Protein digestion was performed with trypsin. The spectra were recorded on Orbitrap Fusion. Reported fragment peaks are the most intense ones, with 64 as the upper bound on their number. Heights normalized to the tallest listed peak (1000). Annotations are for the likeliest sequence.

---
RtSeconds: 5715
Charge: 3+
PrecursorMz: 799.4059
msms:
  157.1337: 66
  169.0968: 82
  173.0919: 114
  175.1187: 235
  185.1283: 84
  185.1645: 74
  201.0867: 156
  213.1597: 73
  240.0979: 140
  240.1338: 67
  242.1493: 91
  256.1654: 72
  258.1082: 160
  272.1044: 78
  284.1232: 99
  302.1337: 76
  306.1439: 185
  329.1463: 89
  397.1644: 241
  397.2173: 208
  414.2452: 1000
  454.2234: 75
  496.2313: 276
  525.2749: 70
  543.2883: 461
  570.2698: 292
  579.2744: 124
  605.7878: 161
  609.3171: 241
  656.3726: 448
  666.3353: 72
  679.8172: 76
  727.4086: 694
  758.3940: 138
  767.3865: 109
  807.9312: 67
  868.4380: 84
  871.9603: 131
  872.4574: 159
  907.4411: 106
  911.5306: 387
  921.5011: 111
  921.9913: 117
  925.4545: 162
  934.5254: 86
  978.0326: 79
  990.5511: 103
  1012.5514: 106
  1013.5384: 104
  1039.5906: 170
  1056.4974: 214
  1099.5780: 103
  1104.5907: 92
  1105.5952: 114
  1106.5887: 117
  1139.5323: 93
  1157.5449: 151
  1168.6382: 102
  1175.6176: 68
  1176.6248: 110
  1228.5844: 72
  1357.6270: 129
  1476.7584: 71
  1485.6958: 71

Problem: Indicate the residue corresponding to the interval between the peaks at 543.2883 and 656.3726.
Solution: The two peaks differ by 113.0843; this matches leucine or isoleucine (L/I), residue mass 113.0841.

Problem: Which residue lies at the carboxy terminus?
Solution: Arginine, R.

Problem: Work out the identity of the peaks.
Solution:
y1	175.1187
y4	414.2452
y5	543.2883
y6	656.3726
y7	727.4086
y9	911.5306
y10	1039.5906
y11	1168.6382
b3	397.1644
b4	496.2313
b5	609.3171
b6	666.3353
b7	767.3865
b8	868.4380
b9	925.4545
b10	1056.4974
b11	1157.5449
b11²⁺	579.2744
b12	1228.5844
b13	1357.6270
y4-NH3	397.2173
y5-H2O	525.2749
b9-H2O	907.4411
b9-H2O²⁺	454.2234
b11-H2O	1139.5323
b11-H2O²⁺	570.2698
b12-H2O²⁺	605.7878
int(IA-CO)	157.1337
int(PA)	169.0968
int(TA)	173.0919
int(IA)	185.1283
int(VI-CO)	185.1645
int(AE)	201.0867
int(VI)	213.1597
int(EQ-H2O)	240.0979
int(PAA)	240.1338
int(QI)	242.1493
int(IAA)	256.1654
int(EQ)	258.1082
int(TAE-H2O)	284.1232
int(TAE)	302.1337
int(AEQ)	329.1463

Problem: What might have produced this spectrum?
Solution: C[Carbamidomethyl]VHVIGTTGMTAEQIAALEPAAR
ID confidence: 99%
Other contenders: none